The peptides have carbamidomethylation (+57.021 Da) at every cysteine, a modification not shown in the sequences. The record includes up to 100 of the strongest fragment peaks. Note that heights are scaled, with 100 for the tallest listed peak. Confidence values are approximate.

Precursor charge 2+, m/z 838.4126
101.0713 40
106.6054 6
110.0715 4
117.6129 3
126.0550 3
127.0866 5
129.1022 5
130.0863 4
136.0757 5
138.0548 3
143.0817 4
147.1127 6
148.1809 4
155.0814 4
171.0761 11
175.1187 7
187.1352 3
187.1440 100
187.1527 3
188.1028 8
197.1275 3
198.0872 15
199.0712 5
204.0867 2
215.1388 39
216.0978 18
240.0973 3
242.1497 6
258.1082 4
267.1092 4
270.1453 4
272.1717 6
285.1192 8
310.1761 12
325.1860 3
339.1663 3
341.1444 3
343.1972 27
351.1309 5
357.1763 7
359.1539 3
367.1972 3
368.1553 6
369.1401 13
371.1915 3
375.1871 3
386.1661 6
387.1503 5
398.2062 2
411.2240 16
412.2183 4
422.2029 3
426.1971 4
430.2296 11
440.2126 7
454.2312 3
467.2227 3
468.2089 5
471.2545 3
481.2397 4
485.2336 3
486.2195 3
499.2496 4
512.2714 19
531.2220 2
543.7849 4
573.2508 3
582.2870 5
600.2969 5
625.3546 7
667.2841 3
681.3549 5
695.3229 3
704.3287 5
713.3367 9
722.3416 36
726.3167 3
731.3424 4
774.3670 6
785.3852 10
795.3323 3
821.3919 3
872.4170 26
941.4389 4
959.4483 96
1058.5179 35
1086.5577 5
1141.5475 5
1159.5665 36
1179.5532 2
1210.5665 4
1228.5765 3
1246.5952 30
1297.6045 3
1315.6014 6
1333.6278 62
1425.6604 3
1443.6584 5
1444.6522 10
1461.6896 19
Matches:
1. TIQSSTVSSCITTYK (almost certain)
Mods: only the fixed ones | Chemical formula: C70H118N18O27S | Calculated monoisotopic mass: 1674.8135 Da | Mass error: -1.7 ppm | Matched intensity: 73% | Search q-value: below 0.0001 | Precursor neutral mass: 1674.811 Da | Order not fixed by the main ion series: T1-I2
Peak annotations: [(147.1127, "y1"), (310.1761, "y2"), (411.2240, "y3"), (512.2714, "y4"), (625.3546, "y5"), (785.3852, "y6"), (872.4170, "y7"), (959.4483, "y8"), (1058.5179, "y9"), (1159.5665, "y10"), (1246.5952, "y11"), (1333.6278, "y12"), (1461.6896, "y13"), (731.3424, "y13 2+"), (215.1388, "b2"), (343.1972, "b3"), (430.2296, "b4"), (129.1022, "y1-H2O"), (130.0863, "y1-NH3"), (941.4389, "y8-H2O"), (1141.5475, "y10-H2O"), (1228.5765, "y11-H2O"), (1444.6522, "y13-NH3"), (722.3416, "y13-H2O 2+"), (197.1275, "b2-H2O"), (325.1860, "b3-H2O"), (412.2183, "b4-H2O"), (499.2496, "b5-H2O"), (600.2969, "b6-H2O"), (187.1440, "a2"), (188.1028, "int QS-CO"), (198.0872, "int QS-H2O"), (216.0978, "int QS"), (242.1497, "int IQ"), (375.1871, "int SSTV"), (101.0713, "imm. Q"), (136.0757, "imm. Y")]

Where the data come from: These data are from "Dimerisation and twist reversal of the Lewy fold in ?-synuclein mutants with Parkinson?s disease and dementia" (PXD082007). The sample was obtained from Homo sapiens. Sample details: material: brain; extract: sarkosyl-insoluble fraction; clinical group: Parkinson's disease; method: label-free LC-MS/MS, Q Exactive Plus. The peptides come from proteins digested with trypsin. Fragmentation was carried out by HCD.